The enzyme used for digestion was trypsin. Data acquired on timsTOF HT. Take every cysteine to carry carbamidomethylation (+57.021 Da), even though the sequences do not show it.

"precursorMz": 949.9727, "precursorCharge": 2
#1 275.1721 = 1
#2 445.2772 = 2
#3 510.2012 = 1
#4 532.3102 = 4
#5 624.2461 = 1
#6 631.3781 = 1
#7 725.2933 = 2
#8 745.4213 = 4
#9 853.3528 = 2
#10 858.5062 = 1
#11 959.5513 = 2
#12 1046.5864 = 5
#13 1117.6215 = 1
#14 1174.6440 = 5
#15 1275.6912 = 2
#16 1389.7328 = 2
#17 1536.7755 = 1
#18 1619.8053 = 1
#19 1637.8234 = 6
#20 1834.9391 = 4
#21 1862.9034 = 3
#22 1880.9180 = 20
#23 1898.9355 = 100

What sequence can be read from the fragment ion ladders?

Precursor at m/z 949.9727 and 2+, hence neutral mass 1897.931 Da.

Beginning at water plus a proton (19.018), read the y ions from the C-terminus:
y? 275.1721: +256.1543 = maybe K + Q; order not shown
y? 445.2772: +170.1051 = maybe A + V, or G + L/I; order not shown
y? 532.3102: +87.0330 = S
y? 631.3781: +99.0679 = V
y? 745.4213: +114.0432 = N
y? 858.5062: +113.0849 = L/I
y? 959.5513: +101.0451 = T
y? 1046.5864: +87.0351 = S
y? 1117.6215: +71.0351 = A
y? 1174.6440: +57.0225 = G
y? 1275.6912: +101.0472 = T
y? 1389.7328: +114.0416 = N
y? 1536.7755: +147.0427 = M(+15.99)
y? 1637.8234: +101.0479 = T
End of the y ladder to MH+: 261.11 = maybe F + N; order not shown

b ions: N-terminus first, starting mass one proton (1.007):
b? 510.2012: +509.1939 = an unresolved gap
b? 624.2461: +114.0449 = N
b? 725.2933: +101.0472 = T
b? 853.3528: +128.0595 = maybe Q, or A + G; order not shown

Reading, N- to C-terminus: (261.11 Da)TM(ox)NTGASTLNVS(170.1051 Da)(256.1543 Da) (unresolved stretches are given as masses). L = Leu or Ile.

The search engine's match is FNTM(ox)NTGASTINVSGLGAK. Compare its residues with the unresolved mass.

261.11 = FN (calculated 261.111)
170.1051 = GL (calculated 170.106)
256.1543 = GAK (calculated 256.154)
Its calculated mass is 1897.920 Da, and the precursor gives 1897.931.

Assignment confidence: very strong, 99%
Labelled peaks: y3 275.1721; y5 445.2772; y6 532.3102; y7 631.3781; y8 745.4213; y9 858.5062; y10 959.5513; y11 1046.5864; y12 1117.6215; y13 1174.6440; y14 1275.6912; y15 1389.7328; y16 1536.7755; y17 1637.8234; b4 510.2012; b5 624.2461; b6 725.2933; b8 853.3528; y17-H2O 1619.8053; parent 1898.9355